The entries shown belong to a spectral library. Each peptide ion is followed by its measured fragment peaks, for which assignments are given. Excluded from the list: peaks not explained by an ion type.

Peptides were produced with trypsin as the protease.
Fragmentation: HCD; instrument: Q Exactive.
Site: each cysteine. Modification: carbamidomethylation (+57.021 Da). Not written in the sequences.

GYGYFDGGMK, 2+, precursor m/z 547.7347
120.081 282 imm(F)
129.102 539 y1-H2O
130.086 182 y1-NH3
136.076 999 imm(Y)
147.113 251 y1
193.097 663 a2
221.092 116 b2
278.152 46 y2
392.197 183 y4
507.226 107 y5
654.292 109 y6
874.378 221 y8
Posterior probability: 99%